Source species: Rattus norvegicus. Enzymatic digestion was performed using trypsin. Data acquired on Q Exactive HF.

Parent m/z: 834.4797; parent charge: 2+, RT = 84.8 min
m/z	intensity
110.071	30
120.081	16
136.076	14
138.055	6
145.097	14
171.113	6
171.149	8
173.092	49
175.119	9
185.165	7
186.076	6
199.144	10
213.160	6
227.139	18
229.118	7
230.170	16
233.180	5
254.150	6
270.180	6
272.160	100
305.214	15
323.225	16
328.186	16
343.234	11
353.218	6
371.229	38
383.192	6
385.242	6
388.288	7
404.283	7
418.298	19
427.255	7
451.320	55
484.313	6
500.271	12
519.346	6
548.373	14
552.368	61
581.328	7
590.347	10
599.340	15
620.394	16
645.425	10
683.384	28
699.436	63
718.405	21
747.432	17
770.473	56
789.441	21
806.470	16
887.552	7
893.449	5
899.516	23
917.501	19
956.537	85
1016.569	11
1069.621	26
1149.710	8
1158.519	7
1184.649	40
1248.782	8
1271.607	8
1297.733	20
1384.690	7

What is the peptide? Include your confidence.
  TAVVIDLGEAFTK(+304.21) | 0.99

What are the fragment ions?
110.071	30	?
120.081	16	F immonium
136.076	14	?
138.055	6	?
145.097	14	a2
171.113	6	internal-AV
171.149	8	internal-VV-CO
173.092	49	b2
175.119	9	?
185.165	7	internal-VI-CO
186.076	6	?
199.144	10	internal-VV
213.160	6	internal-VI
227.139	18	?
229.118	7	internal-ID
230.170	16	?
233.180	5	?
254.150	6	b3-H2O
270.180	6	internal-AVV
272.160	100	b3
305.214	15	cleaved tag
323.225	16	?
328.186	16	internal-VID
343.234	11	a4
353.218	6	b4-H2O
371.229	38	b4
383.192	6	?
385.242	6	?
388.288	7	?
404.283	7	?
418.298	19	?
427.255	7	internal-VVID
451.320	55	y1
484.313	6	b5
500.271	12	?
519.346	6	?
548.373	14	?
552.368	61	y2
581.328	7	b6-H2O
590.347	10	?
599.340	15	b6
620.394	16	?
645.425	10	?
683.384	28	?
699.436	63	y3
718.405	21	?
747.432	17	?
770.473	56	y4
789.441	21	?
806.470	16	?
887.552	7	?
893.449	5	?
899.516	23	y5
917.501	19	?
956.537	85	y6
1016.569	11	?
1069.621	26	y7
1149.710	8	?
1158.519	7	?
1184.649	40	y8
1248.782	8	?
1271.607	8	?
1297.733	20	y9
1384.690	7	?

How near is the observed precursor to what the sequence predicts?
Since the calculated m/z is 834.4806, the error works out to -1.1 ppm.

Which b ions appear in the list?
b2, b3, b4, b5 and b6.